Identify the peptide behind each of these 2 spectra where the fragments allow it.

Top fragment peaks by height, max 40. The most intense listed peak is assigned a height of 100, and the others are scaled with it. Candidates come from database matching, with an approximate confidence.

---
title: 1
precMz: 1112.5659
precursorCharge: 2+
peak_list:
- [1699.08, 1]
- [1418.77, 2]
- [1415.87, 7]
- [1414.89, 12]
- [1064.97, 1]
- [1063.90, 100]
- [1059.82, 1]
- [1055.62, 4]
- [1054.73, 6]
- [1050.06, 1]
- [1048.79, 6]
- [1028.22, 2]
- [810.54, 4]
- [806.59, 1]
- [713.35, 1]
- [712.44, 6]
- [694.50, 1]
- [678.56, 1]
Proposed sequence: unassigned

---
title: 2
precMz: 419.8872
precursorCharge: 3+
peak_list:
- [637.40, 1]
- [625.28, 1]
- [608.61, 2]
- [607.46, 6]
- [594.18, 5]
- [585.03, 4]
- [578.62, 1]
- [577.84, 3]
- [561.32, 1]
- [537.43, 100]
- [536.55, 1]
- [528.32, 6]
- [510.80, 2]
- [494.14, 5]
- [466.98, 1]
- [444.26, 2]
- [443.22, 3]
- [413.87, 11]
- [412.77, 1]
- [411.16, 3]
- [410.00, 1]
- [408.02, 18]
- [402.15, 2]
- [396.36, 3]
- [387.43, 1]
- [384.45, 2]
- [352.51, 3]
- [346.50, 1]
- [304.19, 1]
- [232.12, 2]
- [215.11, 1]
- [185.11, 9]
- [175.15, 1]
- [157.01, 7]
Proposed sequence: ALRY[+79.9663]LETRR (80%); ALRYLET[+79.9663]RR (10%)
The doubt is over which residue is modified.
Assigned peaks under the best match: b2 (185.11) | y8^3+ (396.36) | b6^2+ (413.87) | y7-18^2+ (528.32) | y7^2+ (537.43)

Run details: The sample originates from Mus musculus. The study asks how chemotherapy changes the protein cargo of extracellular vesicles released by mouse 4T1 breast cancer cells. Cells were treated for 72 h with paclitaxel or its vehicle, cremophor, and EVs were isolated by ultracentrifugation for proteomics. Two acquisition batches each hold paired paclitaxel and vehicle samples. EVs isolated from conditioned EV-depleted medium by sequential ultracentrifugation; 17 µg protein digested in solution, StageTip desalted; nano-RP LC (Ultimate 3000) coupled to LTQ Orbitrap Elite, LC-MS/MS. Instrument of acquisition: LTQ Orbitrap Elite. Fragment masses are of low resolution, good to about 0.5 m/z.